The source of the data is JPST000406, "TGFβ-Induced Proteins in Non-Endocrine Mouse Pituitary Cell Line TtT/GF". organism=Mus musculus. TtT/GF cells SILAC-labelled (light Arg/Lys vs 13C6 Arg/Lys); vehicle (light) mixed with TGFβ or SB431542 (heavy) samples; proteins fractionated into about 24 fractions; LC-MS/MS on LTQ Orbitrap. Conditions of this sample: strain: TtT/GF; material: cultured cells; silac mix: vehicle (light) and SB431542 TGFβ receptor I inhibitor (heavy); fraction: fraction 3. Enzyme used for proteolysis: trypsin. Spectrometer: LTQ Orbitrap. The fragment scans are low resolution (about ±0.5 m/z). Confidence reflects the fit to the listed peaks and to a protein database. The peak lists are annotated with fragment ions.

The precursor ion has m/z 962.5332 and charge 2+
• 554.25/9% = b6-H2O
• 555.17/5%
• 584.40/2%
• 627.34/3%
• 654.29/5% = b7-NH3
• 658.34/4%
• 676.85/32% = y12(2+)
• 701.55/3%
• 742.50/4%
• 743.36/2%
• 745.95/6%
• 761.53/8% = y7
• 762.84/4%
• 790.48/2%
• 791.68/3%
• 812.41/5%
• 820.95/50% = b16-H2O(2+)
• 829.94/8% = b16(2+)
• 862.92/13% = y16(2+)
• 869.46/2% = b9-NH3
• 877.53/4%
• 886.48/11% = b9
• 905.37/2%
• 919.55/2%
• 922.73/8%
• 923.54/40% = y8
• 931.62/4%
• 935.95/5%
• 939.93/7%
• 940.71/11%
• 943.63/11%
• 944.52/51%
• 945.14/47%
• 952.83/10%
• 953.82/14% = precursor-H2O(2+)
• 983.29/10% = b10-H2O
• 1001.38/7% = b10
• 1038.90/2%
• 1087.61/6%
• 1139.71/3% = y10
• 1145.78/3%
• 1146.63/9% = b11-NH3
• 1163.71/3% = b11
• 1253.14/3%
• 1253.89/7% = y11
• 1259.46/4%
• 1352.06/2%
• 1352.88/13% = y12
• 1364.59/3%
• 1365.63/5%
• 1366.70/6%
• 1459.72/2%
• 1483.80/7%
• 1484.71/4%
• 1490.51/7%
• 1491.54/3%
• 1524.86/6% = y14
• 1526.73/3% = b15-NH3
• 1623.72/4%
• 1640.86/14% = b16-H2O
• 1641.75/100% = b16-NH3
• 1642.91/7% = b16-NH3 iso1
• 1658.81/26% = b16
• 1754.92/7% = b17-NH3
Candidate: QATVGDVNTDR(+6)PGLLDLK(+6)
Reliability: secure, 99%
Alternative assignments: -
Calculated mass: 1923.0464 Da
Error: +2.8 ppm
Intensity explained: 60%
Backbone bonds with an ion: 9 of 17
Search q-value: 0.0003
From protein: Acyl-CoA-binding protein (Dbi, P31786)
Protein's organism: Mus musculus
Neutral mass: 1923.052 Da